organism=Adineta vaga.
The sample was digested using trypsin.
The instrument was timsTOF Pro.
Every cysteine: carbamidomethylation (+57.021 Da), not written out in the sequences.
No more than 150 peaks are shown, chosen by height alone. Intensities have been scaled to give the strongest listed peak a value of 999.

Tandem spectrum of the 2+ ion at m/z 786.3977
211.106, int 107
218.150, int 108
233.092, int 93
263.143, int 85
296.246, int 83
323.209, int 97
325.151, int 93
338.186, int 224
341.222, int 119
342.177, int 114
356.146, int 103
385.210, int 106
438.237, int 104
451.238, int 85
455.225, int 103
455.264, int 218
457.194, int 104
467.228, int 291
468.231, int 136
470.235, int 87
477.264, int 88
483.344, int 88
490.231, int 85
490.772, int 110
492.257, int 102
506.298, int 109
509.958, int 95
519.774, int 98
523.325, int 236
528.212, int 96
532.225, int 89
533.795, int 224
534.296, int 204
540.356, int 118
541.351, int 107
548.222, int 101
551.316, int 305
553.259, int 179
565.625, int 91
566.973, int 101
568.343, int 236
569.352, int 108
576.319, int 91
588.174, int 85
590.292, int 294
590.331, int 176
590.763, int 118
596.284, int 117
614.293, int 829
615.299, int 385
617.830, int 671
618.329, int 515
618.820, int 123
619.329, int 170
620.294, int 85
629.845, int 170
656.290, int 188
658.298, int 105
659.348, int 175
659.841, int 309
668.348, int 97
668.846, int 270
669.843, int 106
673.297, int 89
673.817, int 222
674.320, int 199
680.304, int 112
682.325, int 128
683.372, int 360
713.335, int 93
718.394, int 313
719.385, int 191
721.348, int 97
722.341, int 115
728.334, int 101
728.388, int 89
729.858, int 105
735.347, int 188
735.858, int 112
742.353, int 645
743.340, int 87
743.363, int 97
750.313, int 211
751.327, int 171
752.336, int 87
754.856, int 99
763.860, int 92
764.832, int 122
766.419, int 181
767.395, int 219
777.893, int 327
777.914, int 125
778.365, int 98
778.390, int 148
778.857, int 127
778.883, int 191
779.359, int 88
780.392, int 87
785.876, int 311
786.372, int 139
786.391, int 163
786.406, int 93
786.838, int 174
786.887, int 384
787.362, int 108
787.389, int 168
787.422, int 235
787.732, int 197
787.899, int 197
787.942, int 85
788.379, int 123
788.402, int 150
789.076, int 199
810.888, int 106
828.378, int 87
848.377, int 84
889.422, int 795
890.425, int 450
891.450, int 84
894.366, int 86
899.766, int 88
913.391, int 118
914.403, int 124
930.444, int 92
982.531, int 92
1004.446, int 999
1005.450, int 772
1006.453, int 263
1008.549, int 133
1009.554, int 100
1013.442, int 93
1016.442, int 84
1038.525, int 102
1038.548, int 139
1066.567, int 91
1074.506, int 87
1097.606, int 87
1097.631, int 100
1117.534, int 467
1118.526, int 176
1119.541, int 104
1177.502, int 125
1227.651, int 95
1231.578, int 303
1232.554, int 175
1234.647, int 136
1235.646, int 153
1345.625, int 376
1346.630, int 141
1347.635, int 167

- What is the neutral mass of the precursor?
  The value is 1570.781 Da, the product of (m/z − 1.00728) and 2.

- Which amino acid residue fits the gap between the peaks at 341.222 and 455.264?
  The gap is 114.042, which matches asparagine (N), residue mass 114.043.

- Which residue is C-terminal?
  Arginine, i.e. R.

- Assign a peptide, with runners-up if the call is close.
  - LLNNLDFQFEYR, very high

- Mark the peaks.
  y2 +YR = 338.186, y3 +E = 467.228, y4 +F = 614.293, y5 +Q = 742.353, y6 +F = 889.422, y7 +D = 1004.446, y8 +L = 1117.534, y9 +N = 1231.578, y10 +N = 1345.625, y11^2 +L = 729.858, b3 +LLN = 341.222, b4 +N = 455.264, b5 +L = 568.343, b6 +D = 683.372, y4-H2O = 596.284, y11-NH3^2 = 721.348, b3-H2O = 323.209, b4-NH3 = 438.237, b5-NH3 = 551.316, prec-NH3^2 = 777.893, internal LNN = 342.177, internal NLDF = 490.231, y3 isotope = 468.231, y4 isotope = 615.299, prec-NH3^2 isotope = 778.390, y6 isotope = 890.425, y7 isotope = 1005.450, y7 2nd isotope = 1006.453, y10 isotope = 1346.630, y10 2nd isotope = 1347.635

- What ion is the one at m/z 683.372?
  m/z 683.372 is b6: the first 6 residues (LLNNLD), charge 1+.